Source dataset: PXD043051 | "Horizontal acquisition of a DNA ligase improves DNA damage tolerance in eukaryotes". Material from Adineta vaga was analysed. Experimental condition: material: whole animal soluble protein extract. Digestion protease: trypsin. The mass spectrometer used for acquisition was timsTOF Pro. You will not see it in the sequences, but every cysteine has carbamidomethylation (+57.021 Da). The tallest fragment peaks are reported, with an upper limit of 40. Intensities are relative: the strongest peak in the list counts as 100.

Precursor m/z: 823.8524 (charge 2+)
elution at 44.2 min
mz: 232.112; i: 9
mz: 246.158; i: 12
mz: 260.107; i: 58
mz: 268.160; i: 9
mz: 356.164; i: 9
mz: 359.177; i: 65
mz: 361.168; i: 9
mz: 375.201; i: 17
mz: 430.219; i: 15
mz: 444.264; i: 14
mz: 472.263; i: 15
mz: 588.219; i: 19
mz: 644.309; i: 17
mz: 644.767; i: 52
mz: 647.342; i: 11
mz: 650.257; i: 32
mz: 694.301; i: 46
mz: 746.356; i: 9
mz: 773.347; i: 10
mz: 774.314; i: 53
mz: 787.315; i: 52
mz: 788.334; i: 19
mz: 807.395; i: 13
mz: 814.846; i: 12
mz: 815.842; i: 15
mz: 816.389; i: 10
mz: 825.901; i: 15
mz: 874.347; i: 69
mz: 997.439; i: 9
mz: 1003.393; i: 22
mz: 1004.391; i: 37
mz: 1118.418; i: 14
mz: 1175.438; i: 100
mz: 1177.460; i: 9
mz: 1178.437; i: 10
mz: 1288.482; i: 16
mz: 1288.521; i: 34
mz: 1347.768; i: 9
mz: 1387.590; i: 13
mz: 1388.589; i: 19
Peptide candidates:
#1 VCVLGDESHCDEAR, 99%
Precursor mass error: +4.7 ppm
Cleavages seen: 11 of 13
Observed mass: 1645.690 Da
Termini: one end was not made by the enzyme
Stretches of unproven order: C10-D11, A13-R14
Ion assignments: a2 232.11 | y2 246.16 | b2 260.11 | b3 359.18 | y3 375.20 | a4 444.26 | b4 472.26 | y10^2 588.22 | b6 644.31 | y11^2 644.77 | y5 650.26 | y12^2 694.30 | b7 773.35 | y13^2 774.31 | y6 787.32 | p-H2O^2 814.85 | y7 874.35 | b9 997.44 | y8 1003.39 | y9 1118.42 | y10 1175.44 | y11 1288.52 | y12 1387.59 | y12 13C 1388.59